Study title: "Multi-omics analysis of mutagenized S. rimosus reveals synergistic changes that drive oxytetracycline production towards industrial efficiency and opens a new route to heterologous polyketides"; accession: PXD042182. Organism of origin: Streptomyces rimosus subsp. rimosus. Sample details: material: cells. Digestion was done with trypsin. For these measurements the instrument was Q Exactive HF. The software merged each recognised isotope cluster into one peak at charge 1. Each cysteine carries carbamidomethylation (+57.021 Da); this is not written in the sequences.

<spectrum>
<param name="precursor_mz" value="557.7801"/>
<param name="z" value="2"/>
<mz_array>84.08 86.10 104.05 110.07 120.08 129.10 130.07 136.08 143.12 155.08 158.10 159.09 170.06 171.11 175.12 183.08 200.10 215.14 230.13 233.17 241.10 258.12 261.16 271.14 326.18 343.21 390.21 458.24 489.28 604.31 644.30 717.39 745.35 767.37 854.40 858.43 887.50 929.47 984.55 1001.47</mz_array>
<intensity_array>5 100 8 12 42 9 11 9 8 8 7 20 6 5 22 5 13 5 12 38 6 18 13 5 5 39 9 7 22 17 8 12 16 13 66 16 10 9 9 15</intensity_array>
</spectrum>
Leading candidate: IFSYDVTGGR 0.99
PTMs: none
Molecular formula: C50H75N13O16
Precursor mass error: +0.2 ppm
Share of listed intensity explained: 55%
Species: Streptomyces rimosus
Measured neutral mass: 1113.546 Da
Fragment annotation: 86.10 immonium L/I | 120.08 immonium F | 136.08 immonium Y | 175.12 y1 | 233.17 a2 | 261.16 b2 | 390.21 y4 | 489.28 y5 | 604.31 y6 | 767.37 y7 | 854.40 y8 | 1001.47 y9